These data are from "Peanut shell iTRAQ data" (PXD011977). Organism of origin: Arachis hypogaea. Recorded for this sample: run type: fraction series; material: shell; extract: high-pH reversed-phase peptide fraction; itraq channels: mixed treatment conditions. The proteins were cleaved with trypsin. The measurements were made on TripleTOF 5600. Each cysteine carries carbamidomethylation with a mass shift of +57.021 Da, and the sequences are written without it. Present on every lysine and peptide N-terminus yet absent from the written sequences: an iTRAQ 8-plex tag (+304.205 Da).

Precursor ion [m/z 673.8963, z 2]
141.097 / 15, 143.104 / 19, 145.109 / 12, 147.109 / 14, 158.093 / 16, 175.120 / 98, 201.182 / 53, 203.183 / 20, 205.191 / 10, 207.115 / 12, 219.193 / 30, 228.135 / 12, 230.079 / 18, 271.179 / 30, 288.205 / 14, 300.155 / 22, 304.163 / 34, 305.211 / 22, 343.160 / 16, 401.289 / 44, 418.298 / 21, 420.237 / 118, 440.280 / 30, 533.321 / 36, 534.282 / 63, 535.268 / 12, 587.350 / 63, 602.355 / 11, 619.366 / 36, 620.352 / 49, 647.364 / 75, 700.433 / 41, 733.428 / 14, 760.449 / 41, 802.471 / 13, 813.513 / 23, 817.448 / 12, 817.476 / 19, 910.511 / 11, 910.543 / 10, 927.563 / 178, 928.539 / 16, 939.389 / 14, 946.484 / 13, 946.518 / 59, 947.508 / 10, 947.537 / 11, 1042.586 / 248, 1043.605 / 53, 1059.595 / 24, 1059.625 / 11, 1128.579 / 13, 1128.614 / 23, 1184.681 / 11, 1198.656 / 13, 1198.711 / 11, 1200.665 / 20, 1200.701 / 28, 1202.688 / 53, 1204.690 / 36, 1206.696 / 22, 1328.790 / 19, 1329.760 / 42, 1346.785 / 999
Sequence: DNLIGEIIR
Estimated confidence: very strong, 99%
Precursor mass error: -6.8 ppm
Share of listed intensity explained: 72%
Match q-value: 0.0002
Protein match: V-type proton ATPase catalytic subunit A (Ahy_A04g021649, A0A445DLJ6)
Protein's organism: Arachis hypogaea
Stretches of unproven order: none
Identified fragments:
- y1-NH3, 158.09
- y1, 175.12
- y2-NH3, 271.18
- y2, 288.21
- int. IGE, 300.16
- tag ion, 305.21
- y3, 401.29
- b1, 420.24
- b2, 534.28
- y5, 587.35
- a3, 619.37
- b3, 647.36
- y6, 700.43
- b4, 760.45
- y7, 813.51
- b5, 817.48
- y8-NH3, 910.54
- y8, 927.56
- b6, 946.52
- b7-NH3, 1042.59
- b7, 1059.60
- precursor, 1346.79